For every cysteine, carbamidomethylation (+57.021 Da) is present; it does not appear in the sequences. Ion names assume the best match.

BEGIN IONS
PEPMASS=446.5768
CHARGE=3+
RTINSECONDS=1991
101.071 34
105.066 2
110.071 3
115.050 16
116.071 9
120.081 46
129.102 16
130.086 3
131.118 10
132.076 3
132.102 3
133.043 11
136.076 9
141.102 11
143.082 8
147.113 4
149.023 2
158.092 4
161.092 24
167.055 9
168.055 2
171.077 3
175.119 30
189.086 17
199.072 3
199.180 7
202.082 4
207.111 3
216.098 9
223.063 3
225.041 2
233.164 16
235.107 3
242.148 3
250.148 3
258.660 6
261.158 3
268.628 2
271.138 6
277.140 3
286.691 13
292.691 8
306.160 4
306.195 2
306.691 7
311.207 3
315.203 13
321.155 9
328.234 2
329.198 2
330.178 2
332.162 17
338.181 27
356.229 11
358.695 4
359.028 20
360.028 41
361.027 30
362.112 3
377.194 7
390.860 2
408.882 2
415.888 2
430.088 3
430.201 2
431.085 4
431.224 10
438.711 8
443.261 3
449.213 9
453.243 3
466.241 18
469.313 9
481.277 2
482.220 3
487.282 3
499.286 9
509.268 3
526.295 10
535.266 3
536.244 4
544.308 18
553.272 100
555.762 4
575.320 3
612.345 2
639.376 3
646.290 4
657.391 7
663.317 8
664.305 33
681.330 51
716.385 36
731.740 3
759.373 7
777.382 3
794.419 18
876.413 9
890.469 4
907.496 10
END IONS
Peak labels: {"y4": 553.272, "y5": 681.330, "imm. Q": 101.071, "y5-NH3": 664.305, "y1": 175.119, "y2": 338.181, "a2": 161.092, "y3": 466.241, "b4": 544.308, "y6": 794.419, "y5-H2O 2+": 332.162, "b2": 189.086, "int(K(gg)L)": 356.229, "b3": 431.224, "b4-H2O": 526.295, "y7": 907.496, "y3-NH3": 449.213, "y2-NH3": 321.155, "int(K(gg)LL)": 469.313, "imm. Y": 136.076, "int(QS)": 216.098, "y5-H2O": 663.317, "b5": 657.391, "y1-NH3": 158.092, "y4-NH3": 536.244, "y7-NH3": 890.469, "y6-NH3": 777.382, "b2-H2O": 171.077, "y8 2+": 575.320, "int(LQ)": 242.148, "y4 2+": 277.140, "b5-H2O": 639.376, "b3-H2O 2+": 207.111, "int(SK(gg)L)": 443.261, "y4-H2O": 535.266, "b5 2+": 329.198, "y4-NH3 2+": 268.628, "int(SK(gg))": 330.178, "int(K(gg)L-CO)": 328.234}
Candidate: TSK(gg)LLQSQYR - near certain
PTMs: a diglycine remnant of ubiquitin on K3; Formula: C57H96N18O19; Explained intensity: 53%; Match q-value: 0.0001; Species: Mus musculus

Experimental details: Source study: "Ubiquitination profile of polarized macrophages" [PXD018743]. organism=Mus musculus. Digested with trypsin. Precursors were fragmented using HCD; instrument: Q Exactive.